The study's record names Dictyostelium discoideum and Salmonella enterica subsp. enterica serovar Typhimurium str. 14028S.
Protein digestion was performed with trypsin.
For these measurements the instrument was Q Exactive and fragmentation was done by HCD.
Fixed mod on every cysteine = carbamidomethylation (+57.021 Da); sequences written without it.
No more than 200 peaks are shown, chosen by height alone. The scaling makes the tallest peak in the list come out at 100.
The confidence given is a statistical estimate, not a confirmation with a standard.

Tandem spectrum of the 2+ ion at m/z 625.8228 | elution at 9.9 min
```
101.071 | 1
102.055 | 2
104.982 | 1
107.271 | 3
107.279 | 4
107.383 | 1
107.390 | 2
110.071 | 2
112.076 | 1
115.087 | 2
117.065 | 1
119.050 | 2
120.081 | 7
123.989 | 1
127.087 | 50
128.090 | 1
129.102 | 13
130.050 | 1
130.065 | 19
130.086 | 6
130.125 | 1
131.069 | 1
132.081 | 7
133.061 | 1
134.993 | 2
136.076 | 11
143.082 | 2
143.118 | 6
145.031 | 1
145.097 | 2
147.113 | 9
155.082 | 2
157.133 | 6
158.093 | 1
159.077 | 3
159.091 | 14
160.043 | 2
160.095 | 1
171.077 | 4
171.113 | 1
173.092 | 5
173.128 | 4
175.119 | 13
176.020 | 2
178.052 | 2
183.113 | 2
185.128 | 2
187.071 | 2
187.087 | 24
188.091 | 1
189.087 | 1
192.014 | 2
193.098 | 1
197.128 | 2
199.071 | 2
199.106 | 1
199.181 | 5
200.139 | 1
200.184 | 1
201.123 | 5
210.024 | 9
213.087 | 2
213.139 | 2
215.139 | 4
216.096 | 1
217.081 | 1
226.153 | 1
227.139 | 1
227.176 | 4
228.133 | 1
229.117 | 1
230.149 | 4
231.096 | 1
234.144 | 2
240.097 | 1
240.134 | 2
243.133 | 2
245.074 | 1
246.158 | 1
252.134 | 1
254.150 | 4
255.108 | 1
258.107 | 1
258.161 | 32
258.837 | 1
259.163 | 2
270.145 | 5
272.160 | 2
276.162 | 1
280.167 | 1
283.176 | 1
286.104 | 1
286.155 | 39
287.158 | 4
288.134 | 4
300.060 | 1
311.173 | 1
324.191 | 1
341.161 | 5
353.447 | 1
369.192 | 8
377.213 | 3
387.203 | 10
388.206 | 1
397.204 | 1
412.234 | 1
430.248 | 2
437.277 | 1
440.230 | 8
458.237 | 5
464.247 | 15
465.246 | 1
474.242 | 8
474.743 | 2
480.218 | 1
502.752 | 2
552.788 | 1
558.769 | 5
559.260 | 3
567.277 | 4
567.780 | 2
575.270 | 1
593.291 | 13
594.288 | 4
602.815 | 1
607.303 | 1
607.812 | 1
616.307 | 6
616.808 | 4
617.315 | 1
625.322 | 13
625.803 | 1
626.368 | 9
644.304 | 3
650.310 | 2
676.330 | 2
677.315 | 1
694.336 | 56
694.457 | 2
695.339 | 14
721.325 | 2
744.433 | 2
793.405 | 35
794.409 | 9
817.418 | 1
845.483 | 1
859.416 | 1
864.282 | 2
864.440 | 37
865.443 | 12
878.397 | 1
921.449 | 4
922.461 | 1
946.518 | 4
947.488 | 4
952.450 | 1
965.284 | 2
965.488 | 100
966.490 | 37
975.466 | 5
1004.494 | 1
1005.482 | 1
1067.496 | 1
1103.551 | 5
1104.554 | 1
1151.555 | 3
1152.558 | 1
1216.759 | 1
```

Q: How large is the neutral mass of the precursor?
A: Using (m/z − 1.00728) × 2, the mass is 1249.631 Da.

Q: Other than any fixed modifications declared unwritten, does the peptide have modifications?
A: Negative.

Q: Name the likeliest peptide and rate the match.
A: VWTAVTESTTR
Certainty: 0.99

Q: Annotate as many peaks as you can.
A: 175.119 [y(1) +R]; 276.162 [y(2) +T]; 377.213 [y(3) +T]; 464.247 [y(4) +S]; 593.291 [y(5) +E]; 694.336 [y(6) +T]; 793.405 [y(7) +V]; 397.204 [y(7) 2+]; 864.440 [y(8) +A]; 965.488 [y(9) +T]; 1151.555 [y(10) +W]; 286.155 [b(2) +VW]; 387.203 [b(3) +T]; 458.237 [b(4) +A]; 975.466 [b(9)]; 158.093 [y(1)-NH3]; 676.330 [y(6)-H2O]; 677.315 [y(6)-NH3]; 947.488 [y(9)-H2O]; 474.242 [y(9)-H2O 2+]; 567.277 [y(10)-H2O 2+]; 369.192 [b(3)-H2O]; 440.230 [b(4)-H2O]; 258.161 [a(2)]; 430.248 [a(4)]; 143.118 [internal AV-CO]; 145.097 [internal TA-CO]; 155.082 [internal TA-H2O]; 171.077 [internal ST-H2O]; 171.113 [internal AV]; 173.092 [internal TA]; 173.128 [internal VT-CO]; 183.113 [internal VT-H2O]; 189.087 [internal ST]; 199.071 [internal ES-H2O]; 201.123 [internal VT]; 213.087 [internal TE-H2O]; 217.081 [internal ES]; 231.096 [internal TE]; 254.150 [internal TAV-H2O]; 272.160 [internal TAV]; 288.134 [internal WT]; 102.055 [imm(E)]; 159.091 [imm(W)]; 160.095 [imm(W) isotope]; 259.163 [a(2) isotope]; 287.158 [b(2) isotope]; 388.206 [b(3) isotope]; 465.246 [y(4) isotope]; 474.743 [y(9)-H2O 2+ isotope]; 567.780 [y(10)-H2O 2+ isotope]; 695.339 [y(6) isotope]; 794.409 [y(7) isotope]; 865.443 [y(8) isotope]; 966.490 [y(9) isotope]; 1152.558 [y(10) isotope]

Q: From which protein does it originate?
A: Autocrine proliferation repressor protein A (aprA, Q5XM24, Dictyostelium discoideum), residues 379 to 389.

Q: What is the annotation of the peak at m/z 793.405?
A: The annotation at m/z 793.405 is y(7), which stands for the last 7 residues (VTESTTR), charge 1+.

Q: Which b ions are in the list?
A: b2, b3, b4 and b9.